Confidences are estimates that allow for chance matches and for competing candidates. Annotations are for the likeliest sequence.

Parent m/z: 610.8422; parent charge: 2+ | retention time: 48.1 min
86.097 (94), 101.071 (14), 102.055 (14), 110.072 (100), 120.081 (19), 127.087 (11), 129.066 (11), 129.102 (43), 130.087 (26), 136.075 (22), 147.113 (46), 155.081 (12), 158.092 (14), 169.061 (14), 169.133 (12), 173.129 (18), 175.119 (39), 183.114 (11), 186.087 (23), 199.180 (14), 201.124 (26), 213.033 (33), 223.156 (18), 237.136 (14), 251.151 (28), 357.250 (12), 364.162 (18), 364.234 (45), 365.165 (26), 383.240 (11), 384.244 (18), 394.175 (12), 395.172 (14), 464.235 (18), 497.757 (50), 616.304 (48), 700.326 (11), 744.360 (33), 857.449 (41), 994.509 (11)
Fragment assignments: 86.10 [immonium L/I] | 101.07 [immonium Q] | 102.06 [immonium E] | 110.07 [immonium H] | 158.09 [y(1)-NH3] | 175.12 [y(1)] | 199.18 [a(2)] | 223.16 [int LH-CO] | 251.15 [int LH] | 364.23 [b(3)] | 497.76 [y(8)++] | 616.30 [y(5)] | 744.36 [y(6)] | 857.45 [y(7)] | 994.51 [y(8)]
Peptide: LLHLQPEQSR, probability 99%
Modifications: none | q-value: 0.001 | Protein's organism: Caenorhabditis elegans | Measured neutral mass: 1219.670 Da

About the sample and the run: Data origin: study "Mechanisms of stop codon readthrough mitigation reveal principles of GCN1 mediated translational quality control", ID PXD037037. Species in the dataset: Caenorhabditis elegans and Homo sapiens. Proteolytic enzyme: trypsin. Spectra from Q Exactive HF, fragmentation method HCD.